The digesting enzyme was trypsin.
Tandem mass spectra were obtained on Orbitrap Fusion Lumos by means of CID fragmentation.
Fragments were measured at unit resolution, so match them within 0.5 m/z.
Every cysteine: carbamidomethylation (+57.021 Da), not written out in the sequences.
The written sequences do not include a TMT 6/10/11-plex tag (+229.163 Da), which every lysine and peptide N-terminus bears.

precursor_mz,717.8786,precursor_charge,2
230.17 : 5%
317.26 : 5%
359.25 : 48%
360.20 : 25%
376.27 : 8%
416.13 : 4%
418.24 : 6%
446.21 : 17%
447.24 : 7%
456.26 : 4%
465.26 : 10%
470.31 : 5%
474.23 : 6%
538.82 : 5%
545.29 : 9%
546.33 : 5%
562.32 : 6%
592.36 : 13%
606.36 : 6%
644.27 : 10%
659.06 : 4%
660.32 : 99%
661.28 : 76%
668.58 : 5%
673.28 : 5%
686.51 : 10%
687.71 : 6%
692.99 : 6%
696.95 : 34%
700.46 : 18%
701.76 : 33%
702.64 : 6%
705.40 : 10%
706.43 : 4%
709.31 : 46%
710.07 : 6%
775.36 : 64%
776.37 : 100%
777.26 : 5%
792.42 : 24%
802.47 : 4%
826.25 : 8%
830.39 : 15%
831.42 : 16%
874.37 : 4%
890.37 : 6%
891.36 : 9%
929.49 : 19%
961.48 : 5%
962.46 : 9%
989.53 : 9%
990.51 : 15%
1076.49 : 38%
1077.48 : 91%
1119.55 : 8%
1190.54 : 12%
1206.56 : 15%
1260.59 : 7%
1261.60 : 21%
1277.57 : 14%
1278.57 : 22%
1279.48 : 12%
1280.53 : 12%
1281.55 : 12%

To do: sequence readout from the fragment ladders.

At charge 2+, a precursor m/z of 717.8786 gives a neutral mass of 1433.743 Da.

y ions read from the C-terminal end; the starting point is water plus a proton (19.018):
y? 359.25: +340.23 = an unassigned stretch
y? 474.23: +114.98 = D
y? 775.36: +301.13 = a gap consistent with D + W
y? 890.37: +115.01 = D
y? 989.53: +99.16 = V
What is left from the last y ion to MH+: 445.22 = a gap consistent with D + T, or E + S, after taking off the terminal +229.16

In the b series, reading runs from the N-terminus and begins at a proton (1.007):
b1 317.26: +316.25 = S with the terminal +229.16
b2 446.21: +128.95 = E
b3 545.29: +99.08 = V
b4 660.32: +115.03 = D
b6 830.39: +170.07 = a gap consistent with A + V, or G + L/I
b7 961.48: +131.09 = M
b8 1076.49: +115.01 = D
b10 1260.59: +184.10 = a gap consistent with A + L/I, or P + S
MH+ minus water minus the last b ion: 156.15 = R

The steps fix SEVD<170.07>MD<184.10>R, where a mass stands for residues that they leave open.

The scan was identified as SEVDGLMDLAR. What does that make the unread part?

Gap 170.07 -> GL (170.106)
Gap 184.10 -> LA (184.121)
Peptide mass: 1433.739 Da (calculated).

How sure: 99%
Matched peaks:
| m/z | ion |
|---|---|
| 317.26 | b1 |
| 359.25 | y3 |
| 418.24 | a2 |
| 446.21 | b2 |
| 447.24 | b2 M+1 |
| 456.26 | y4-H2O |
| 474.23 | y4 |
| 545.29 | b3 |
| 660.32 | b4 |
| 709.31 | prec-H2O++ |
| 775.36 | y7 |
| 802.47 | a6 |
| 830.39 | b6 |
| 890.37 | y8 |
| 961.48 | b7 |
| 989.53 | y9 |
| 1076.49 | b8 |
| 1260.59 | b10 |